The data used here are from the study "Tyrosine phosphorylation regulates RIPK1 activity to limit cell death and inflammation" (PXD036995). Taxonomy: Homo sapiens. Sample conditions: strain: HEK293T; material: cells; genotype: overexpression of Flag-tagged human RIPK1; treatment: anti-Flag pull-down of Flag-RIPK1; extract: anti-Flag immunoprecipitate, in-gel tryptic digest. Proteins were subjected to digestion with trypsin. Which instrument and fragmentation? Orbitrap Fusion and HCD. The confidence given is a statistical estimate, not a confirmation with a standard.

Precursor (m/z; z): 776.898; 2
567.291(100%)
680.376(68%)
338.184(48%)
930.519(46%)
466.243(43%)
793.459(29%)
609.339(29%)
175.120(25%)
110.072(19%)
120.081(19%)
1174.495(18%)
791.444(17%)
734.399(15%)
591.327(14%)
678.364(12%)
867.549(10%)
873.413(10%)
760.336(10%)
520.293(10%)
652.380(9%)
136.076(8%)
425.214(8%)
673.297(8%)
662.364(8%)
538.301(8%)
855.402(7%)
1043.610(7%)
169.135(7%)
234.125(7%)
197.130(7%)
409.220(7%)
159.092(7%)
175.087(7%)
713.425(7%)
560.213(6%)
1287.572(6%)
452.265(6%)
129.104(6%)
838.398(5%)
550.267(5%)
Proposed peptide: TVHSLAC[+47.9847]LLTQYR (0.90)
Mods: trioxidation on C7
Monoisotopic mass: 1551.7715 Da
Matched intensity: 66%
Bond coverage: 9 of 12
Species: Homo sapiens
Peak labels: {"y_1": 175.120, "y_3": 466.243, "y_4": 567.291, "y_5": 680.376, "y_6": 793.459, "b_3": 338.184, "b_4": 425.214, "b_5": 538.301, "b_6": 609.339, "b_7": 760.336, "b_8": 873.413, "y_4-17": 550.267, "y_5-18": 662.364, "b_5-18": 520.293, "b_6-18": 591.327, "b_8-18": 855.402, "int. HSLA": 409.220, "H immonium": 110.072, "Y immonium": 136.076}